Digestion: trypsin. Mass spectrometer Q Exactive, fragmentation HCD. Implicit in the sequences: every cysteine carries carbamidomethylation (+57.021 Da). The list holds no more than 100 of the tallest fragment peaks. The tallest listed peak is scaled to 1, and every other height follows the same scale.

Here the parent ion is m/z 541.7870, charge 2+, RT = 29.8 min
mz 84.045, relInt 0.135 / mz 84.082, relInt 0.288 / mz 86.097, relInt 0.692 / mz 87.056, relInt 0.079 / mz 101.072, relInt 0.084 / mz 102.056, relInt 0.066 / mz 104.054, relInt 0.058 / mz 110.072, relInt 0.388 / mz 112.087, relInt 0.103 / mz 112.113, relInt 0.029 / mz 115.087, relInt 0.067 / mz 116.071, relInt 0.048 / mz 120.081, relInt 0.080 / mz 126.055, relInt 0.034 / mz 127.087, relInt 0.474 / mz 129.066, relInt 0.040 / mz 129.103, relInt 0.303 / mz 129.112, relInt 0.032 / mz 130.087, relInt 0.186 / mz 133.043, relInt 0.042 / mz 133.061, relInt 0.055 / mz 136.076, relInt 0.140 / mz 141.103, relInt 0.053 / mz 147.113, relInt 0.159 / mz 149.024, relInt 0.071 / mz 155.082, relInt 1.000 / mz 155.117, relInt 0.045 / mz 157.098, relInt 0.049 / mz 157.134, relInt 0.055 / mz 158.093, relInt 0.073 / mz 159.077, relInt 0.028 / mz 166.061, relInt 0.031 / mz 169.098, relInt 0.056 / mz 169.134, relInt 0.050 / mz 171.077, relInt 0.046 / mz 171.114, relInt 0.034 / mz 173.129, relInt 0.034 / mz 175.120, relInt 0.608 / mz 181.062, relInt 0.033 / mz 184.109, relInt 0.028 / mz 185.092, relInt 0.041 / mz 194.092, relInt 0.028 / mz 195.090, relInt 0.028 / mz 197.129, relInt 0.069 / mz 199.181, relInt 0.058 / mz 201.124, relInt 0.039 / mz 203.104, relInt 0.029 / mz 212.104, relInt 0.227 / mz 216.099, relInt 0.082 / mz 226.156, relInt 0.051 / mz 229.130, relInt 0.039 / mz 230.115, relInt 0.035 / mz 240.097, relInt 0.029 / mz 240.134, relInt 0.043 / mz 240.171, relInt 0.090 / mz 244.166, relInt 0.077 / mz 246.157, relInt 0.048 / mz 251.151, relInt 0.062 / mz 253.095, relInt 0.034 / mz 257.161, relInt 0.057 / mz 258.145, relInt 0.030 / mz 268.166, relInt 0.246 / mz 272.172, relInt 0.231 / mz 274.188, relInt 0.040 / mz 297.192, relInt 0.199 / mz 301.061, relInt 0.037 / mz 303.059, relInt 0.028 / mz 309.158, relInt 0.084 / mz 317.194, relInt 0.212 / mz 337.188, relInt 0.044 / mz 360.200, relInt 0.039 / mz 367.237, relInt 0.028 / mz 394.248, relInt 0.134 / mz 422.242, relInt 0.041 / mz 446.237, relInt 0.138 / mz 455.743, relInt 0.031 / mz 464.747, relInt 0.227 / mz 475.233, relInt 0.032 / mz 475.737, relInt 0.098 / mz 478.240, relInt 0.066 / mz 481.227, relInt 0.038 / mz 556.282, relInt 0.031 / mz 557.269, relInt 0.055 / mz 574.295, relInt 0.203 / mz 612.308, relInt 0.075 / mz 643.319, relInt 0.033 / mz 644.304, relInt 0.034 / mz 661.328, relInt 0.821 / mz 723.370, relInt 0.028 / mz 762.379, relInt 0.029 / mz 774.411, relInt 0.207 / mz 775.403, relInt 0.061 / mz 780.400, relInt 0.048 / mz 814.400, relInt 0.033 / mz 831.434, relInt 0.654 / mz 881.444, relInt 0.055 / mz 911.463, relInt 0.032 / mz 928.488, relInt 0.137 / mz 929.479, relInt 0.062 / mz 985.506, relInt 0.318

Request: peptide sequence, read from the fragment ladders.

Converting the precursor at m/z 541.7870 (2+) to neutral mass gives 1081.559 Da.

The y series goes from the C-terminus, and its starting value is water plus a proton (19.018):
y1 175.120: +156.102 = R
y2 246.157: +71.037 = A
y3 317.194: +71.037 = A
y4 446.237: +129.043 = E
y5 574.295: +128.058 = Q
y6 661.328: +87.033 = S
y7 774.411: +113.083 = L/I
y8 831.434: +57.023 = G
y9 928.488: +97.054 = P
y10 985.506: +57.018 = G
The gap from the last y ion to the whole peptide (MH+) is 97.06, which corresponds to P

Start at 1.007 (a proton) and follow the b series from the N-terminus:
b2 155.082: +154.075 = a mass that would fit G + P
b4 309.158: +154.076 = a mass that would fit G + P
b5 422.242: +113.084 = L/I

So the match is PGPGLSQEAAR, and its mass works out to 1081.552 Da. These steps cannot tell L from I.

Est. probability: 99%
Assignments: {"155.082": "b2", "661.328": "y6", "86.097": "imm. L/I", "831.434": "y8", "175.120": "y1", "127.087": "a2", "985.506": "y10", "268.166": "int. PGL", "212.104": "int. GPG", "464.747": "y9++", "317.194": "y3", "774.411": "y7", "574.295": "y5", "446.237": "y4", "928.488": "y9", "84.045": "imm. E-H2O", "394.248": "a5", "112.087": "imm. R-NH3", "101.072": "imm. Q", "309.158": "b4", "216.099": "int. SQ", "158.093": "y1-NH3", "102.056": "imm. E", "557.269": "y5-NH3", "246.157": "y2", "240.134": "int. GLS-H2O", "422.242": "b5", "229.130": "y2-NH3", "201.124": "int. LS", "644.304": "y6-NH3", "173.129": "int. LS-CO", "171.114": "int. GL", "643.319": "y6-H2O", "814.400": "y8-NH3", "129.112": "imm. R", "911.463": "y9-NH3", "556.282": "y5-H2O", "455.743": "y9-H2O++", "258.145": "int. GLS"}